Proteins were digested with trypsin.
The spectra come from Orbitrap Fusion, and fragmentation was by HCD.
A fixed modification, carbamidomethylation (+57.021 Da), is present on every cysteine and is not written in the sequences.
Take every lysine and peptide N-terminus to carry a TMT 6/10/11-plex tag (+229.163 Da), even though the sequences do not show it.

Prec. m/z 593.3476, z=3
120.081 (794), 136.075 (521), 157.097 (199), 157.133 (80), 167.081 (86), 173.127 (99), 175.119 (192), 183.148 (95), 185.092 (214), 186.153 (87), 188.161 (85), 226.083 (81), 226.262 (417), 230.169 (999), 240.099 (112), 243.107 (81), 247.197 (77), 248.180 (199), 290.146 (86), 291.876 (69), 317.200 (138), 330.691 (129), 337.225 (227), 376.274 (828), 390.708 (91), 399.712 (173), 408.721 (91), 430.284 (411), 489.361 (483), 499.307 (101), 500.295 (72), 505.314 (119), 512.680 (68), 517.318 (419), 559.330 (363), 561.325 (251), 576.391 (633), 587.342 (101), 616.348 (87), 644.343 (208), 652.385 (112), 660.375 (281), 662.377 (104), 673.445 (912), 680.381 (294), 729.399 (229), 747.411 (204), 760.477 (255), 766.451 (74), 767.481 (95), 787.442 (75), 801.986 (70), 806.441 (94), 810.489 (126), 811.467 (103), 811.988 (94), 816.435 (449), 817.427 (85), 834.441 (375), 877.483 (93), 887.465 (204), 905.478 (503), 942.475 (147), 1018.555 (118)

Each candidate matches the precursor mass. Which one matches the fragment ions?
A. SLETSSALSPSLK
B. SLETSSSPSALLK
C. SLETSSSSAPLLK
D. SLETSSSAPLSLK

(A)
b and y ions matched: 14 for A, 8 for B, 8 for C and 9 for D.

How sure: almost certain, 99%
Explained peaks:
int(SP-CO): 157.10
int(SP-H2O): 167.08
int(SP): 185.09
intact tag: 230.17
b1: 317.20
y4++: 337.23
y1: 376.27
b2: 430.28
y2: 489.36
b3: 559.33
y3: 576.39
parent-H2O+++: 587.34
b4: 660.38
y4: 673.45
b5-H2O: 729.40
b5: 747.41
y5: 760.48
a6: 806.44
b6-H2O: 816.44
b6: 834.44
a7: 877.48
b7-H2O: 887.47
b7: 905.48
b8: 1018.56